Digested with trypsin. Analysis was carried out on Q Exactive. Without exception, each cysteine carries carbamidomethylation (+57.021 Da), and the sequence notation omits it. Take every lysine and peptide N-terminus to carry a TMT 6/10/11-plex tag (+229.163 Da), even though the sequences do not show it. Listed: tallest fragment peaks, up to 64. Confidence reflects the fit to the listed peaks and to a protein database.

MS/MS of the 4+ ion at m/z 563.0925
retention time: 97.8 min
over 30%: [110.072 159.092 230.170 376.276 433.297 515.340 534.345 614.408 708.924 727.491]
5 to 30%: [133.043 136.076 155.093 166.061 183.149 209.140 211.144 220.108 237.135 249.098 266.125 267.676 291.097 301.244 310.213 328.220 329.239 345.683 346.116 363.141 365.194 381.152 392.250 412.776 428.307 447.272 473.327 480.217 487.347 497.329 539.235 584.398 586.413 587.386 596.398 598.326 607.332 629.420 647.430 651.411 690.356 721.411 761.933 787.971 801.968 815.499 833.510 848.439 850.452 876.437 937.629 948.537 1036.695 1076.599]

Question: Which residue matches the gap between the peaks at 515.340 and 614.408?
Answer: For a gap of 99.068, the match is valine (V), with residue mass 99.068.

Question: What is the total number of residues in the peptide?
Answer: Length: 16 residues.

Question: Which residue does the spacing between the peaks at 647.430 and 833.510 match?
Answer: Observed 186.080, residue mass 186.079, matched to tryptophan (W).

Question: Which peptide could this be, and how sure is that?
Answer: VVSVLPIVHQDWLTGK (0.99)

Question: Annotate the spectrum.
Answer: 376.276 y1+, 433.297 y2+, 534.345 y3+, 267.676 y3++, 647.430 y4+, 833.510 y5+, 948.537 y6+, 1076.599 y7+, 607.332 y8++, 761.933 y11++, 329.239 b1+, 428.307 b2+, 515.340 b3+, 614.408 b4+, 727.491 b5+, 937.629 b7+, 1036.695 b8+, 587.386 b9++, 651.411 b10++, 708.924 b11++, 801.968 b12++, 629.420 y4-H2O+, 815.499 y5-H2O+, 598.326 y8-H2O++, 497.329 b3-H2O+, 596.398 b4-H2O+, 301.244 a1+, 487.347 a3+, 586.413 a4+, 183.149 int(LP-CO), 209.140 int(VH-CO), 211.144 int(LP), 237.135 int(VH), 266.125 int(HQ), 310.213 int(VLP), 365.194 int(VHQ), 381.152 int(HQD), 447.272 int(PIVH), 480.217 int(VHQD), 690.356 int(PIVHQD), 110.072 imm H, 159.092 imm W, 230.170 tag ion

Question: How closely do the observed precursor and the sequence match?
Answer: From the calculated m/z, 563.0910, an error of +2.7 ppm follows.

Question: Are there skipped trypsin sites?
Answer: No, none.

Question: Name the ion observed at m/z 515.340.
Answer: The peak at m/z 515.340 is b3+: the first 3 residues (VVS), charge 1+.

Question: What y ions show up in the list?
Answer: y1, y2, y3, y4, y5, y6, y7, y8 and y11.